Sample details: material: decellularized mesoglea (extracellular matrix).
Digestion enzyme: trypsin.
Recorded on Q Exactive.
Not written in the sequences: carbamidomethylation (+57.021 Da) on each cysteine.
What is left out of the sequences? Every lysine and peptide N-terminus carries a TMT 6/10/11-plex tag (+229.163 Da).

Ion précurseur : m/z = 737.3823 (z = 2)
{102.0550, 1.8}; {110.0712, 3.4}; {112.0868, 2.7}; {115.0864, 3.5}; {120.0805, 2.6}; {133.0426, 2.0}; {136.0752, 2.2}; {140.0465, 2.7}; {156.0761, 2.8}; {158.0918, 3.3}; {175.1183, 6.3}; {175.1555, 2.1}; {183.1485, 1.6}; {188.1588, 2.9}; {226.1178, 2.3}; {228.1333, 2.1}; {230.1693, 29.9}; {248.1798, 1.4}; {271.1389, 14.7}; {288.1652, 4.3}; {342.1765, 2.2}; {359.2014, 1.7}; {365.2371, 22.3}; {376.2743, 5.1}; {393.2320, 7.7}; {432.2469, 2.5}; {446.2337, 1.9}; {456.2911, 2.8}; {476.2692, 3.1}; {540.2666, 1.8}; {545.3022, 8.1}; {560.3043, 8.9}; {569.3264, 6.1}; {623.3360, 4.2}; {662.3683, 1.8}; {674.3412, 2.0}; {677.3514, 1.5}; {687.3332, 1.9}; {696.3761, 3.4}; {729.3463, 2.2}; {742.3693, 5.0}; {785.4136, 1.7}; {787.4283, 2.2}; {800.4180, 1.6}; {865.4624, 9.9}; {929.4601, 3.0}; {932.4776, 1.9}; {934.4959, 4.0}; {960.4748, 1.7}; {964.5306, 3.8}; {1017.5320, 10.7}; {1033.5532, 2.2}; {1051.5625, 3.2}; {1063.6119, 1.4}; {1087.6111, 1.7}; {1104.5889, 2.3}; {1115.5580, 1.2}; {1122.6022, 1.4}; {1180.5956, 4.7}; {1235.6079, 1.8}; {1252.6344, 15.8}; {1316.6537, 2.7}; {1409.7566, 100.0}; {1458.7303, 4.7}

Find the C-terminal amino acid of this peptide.
R (arginine).

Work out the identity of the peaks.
{"y1 +R": 175.1183, "y2 +P(+15.99)": 288.1652, "y3 +A": 359.2014, "y4 +S": 446.2337, "y5 +V": 545.3022, "y6 +E": 674.3412, "y7 +I": 787.4283, "y8 +F": 934.4959, "b1 +Y": 393.2320, "b2 +M(+15.99)": 540.2666, "b3 +F": 687.3332, "b4 +I": 800.4180, "b5 +E": 929.4601, "b7 +VS": 1115.5580, "y1-NH3": 158.0918, "y2-NH3": 271.1389, "y3-NH3": 342.1765, "y9-CH4SO": 1017.5320, "b2-CH4SO": 476.2692, "b3-CH4SO": 623.3360, "b5-CH4SO": 865.4624, "b6-CH4SO": 964.5306, "b7-CH4SO": 1051.5625, "b8-CH4SO": 1122.6022, "a1": 365.2371, "E immonium": 102.0550, "R-NH3 immonium": 112.0868, "F immonium": 120.0805, "Y immonium": 136.0752, "whole tag": 230.1693}

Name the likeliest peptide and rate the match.
- YM(+15.99)FIEVSAP(+15.99)R, 90%

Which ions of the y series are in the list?
y1, y2, y3, y4, y5, y6, y7 and y8.

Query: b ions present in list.
b1, b2, b3, b4, b5 and b7.

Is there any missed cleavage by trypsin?
Count: 0.

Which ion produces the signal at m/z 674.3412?
mz=674.3412; ion=y6; description=the last 6 residues (EVSAPR), charge 1+